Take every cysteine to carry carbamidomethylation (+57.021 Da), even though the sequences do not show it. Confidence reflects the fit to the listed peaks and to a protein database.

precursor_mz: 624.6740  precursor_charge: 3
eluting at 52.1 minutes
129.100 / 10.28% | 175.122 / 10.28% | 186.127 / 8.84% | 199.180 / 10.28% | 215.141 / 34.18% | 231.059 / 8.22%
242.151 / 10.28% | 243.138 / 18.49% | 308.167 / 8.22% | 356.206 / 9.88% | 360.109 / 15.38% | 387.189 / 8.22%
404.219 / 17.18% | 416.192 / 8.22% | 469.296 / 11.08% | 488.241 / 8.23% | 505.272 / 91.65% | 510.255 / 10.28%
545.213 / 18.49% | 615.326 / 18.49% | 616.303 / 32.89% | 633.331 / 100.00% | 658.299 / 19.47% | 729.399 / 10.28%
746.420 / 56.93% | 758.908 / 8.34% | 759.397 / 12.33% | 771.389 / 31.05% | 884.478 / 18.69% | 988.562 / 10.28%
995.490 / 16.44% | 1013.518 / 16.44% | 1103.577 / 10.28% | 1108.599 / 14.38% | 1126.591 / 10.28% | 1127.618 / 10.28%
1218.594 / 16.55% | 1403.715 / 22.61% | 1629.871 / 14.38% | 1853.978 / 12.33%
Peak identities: 175.122 [y1 +R], 404.219 [y3 +QT], 505.272 [y4 +T], 633.331 [y5 +Q], 746.420 [y6 +L], 1103.577 [y9 +DEL], 1218.594 [y10 +D], 1403.715 [y12 +GK], 758.908 [y13 2+ +I], 1629.871 [y14 +L], 243.138 [b2 +EL], 469.296 [b4 +LI], 884.478 [b8], 1013.518 [b9 +E], 1126.591 [b10 +L], 488.241 [y4-NH3], 615.326 [y5-H2O], 616.303 [y5-NH3], 308.167 [y5-H2O 2+], 729.399 [y6-NH3], 995.490 [b9-H2O], 1108.599 [b10-H2O], 215.141 [a2], 231.059 [internal-DD], 242.151 [internal-LQ]
What it could be:
1. ELLIGKDDELLQTQTR: 99%
Modifications: none; Matched intensity: 75%; Precursor neutral mass: 1871.000 Da; Order taken from the database: E1-L2, G5-K6, Q14-T15

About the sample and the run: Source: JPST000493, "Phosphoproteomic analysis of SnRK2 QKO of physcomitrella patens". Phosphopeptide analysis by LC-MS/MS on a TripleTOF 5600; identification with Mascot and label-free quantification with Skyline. Sample conditions: organism: Physcomitrella patens. The proteins were cleaved with trypsin. Source instrument: TripleTOF 5600.